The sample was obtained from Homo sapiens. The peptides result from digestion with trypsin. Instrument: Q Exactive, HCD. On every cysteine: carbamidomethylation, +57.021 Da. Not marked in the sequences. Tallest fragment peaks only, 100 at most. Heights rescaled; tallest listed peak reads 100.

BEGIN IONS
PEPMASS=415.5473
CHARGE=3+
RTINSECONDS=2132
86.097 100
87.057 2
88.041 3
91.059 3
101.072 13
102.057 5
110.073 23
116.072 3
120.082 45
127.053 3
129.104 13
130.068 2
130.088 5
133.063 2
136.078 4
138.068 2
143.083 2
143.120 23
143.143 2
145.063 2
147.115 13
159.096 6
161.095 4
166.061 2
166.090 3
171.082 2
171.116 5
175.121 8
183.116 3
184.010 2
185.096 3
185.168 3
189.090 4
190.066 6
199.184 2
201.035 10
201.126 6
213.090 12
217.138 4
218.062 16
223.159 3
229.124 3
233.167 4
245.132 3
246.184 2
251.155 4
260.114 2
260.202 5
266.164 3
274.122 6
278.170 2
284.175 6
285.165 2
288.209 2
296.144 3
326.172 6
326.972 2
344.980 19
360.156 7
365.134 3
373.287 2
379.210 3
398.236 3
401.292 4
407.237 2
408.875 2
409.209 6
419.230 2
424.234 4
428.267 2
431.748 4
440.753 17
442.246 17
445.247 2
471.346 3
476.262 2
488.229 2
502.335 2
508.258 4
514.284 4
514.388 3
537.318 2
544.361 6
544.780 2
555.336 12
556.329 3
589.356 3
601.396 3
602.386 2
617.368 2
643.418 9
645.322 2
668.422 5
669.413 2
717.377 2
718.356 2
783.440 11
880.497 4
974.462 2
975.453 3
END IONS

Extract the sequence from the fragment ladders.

The precursor at m/z 415.5473 with charge 3+ has a neutral mass of 1243.620 Da.

For the y series, read from the C-terminus and start from water plus a proton (19.018):
y1 147.115: +128.097 = K
y2 284.175: +137.060 = H
y4 442.246: +158.071 = possibly A + S, or G + T (order not shown)
y5 555.336: +113.090 = L/I
y6 668.422: +113.086 = L/I
y7 783.440: +115.018 = D
y8 880.497: +97.057 = P
Difference between MH+ and the last y ion: 364.13 = an unresolved gap

b-ion series, N-terminus onward, starting at 1.007 (a proton):
b2 218.062: +217.055 = possibly C(+57.02) + G (order not shown)
b3 365.134: +147.072 = F

Partial sequence: <217.055>FPDLL<158.071>HK. Leu and Ile weigh the same, so both are written L.

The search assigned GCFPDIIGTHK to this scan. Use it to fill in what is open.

217.055 = GC[+57.0215] (calculated 217.052)
158.071 = GT (calculated 158.069)
Calculated mass 1243.602 Da; observed 1243.620 Da.

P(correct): 99%
Explained peaks: 86.097 L/I immonium; 88.041 D immonium; 110.073 H immonium; 120.082 F immonium; 129.104 y1-H2O; 130.088 y1-NH3; 143.120 int(IG-CO); 147.115 y1; 171.116 int(IG); 185.096 int(PD-CO); 190.066 a2; 213.090 int(PD); 217.138 int(FP-CO); 218.062 b2; 245.132 int(FP); 266.164 y2-H2O; 278.170 y5 2+; 284.175 y2; 326.172 int(PDI); 365.134 b3; 424.234 y4-H2O; 431.748 y8-H2O 2+; 440.753 y8 2+; 442.246 y4; 514.284 y9 2+; 537.318 y5-H2O; 555.336 y5; 668.422 y6; 783.440 y7; 880.497 y8